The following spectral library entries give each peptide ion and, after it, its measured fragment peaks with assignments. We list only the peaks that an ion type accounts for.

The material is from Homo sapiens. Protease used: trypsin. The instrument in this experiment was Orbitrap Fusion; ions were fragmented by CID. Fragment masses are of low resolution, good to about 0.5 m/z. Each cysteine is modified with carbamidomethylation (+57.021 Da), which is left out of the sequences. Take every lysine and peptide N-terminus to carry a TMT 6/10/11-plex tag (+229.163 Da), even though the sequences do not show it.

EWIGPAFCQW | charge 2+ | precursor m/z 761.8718
314.8,0.020 <y2-H2O>
332.9,0.037 <y2>
358.9,0.049 <b1>
474.9,0.023 <y3-H2O>
475.8,0.044 <y3-NH3>
492.8,0.285 <y3>
493.8,0.055 <y3 M+1>
544.9,0.170 <b2>
545.9,0.035 <b2 M+1>
639.9,0.184 <y4>
640.9,0.035 <y4 M+1>
657.9,1.000 <b3>
658.9,0.290 <b3 M+1>
715.0,0.197 <b4>
715.9,0.060 <b4 M+1>
752.4,0.095 <precursor-H2O++>
807.9,0.152 <y6>
808.8,0.055 <y6 M+1>
864.9,0.888 <y7>
883.1,0.248 <b6>
884.0,0.103 <b6 M+1>
978.0,0.179 <y8>
979.0,0.081 <y8 M+1>
1030.1,0.603 <b7>
1164.1,0.079 <y9>
1165.1,0.037 <y9 M+1>
1190.2,0.173 <b8>
1191.1,0.113 <b8 M+1>
1318.3,0.061 <b9>
1319.3,0.027 <b9 M+1>
Est. probability: 0.99

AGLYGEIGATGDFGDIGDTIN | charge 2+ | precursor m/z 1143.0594
633.9,0.269 <b4>
820.0,0.300 <b6>
821.0,0.169 <b6 M+1>
933.1,1.000 <b7 or y9-H2O>
950.9,0.106 <y9>
990.2,0.175 <b8>
991.0,0.100 <b8 M+1>
1061.2,0.773 <b9>
1106.0,0.137 <y11-NH3>
1123.0,0.240 <y11>
1162.2,0.531 <b10>
1163.2,0.330 <b10 M+1>
1207.1,0.144 <y12-NH3>
1219.2,0.099 <b11>
1224.1,0.336 <y12>
1225.1,0.258 <y12 M+1>
1334.3,0.236 <b12>
1335.3,0.313 <y14-NH3>
1336.2,0.131 <y14-NH3 M+1>
1352.2,0.370 <y14>
1353.2,0.350 <y14 M+1>
1465.3,0.119 <y15>
1466.3,0.132 <y15 M+1>
1481.4,0.284 <b13>
1653.5,0.113 <b15>
1654.4,0.093 <b15 M+1>
1766.5,0.466 <b16>
1767.5,0.422 <b16 M+1>
Est. probability: 0.99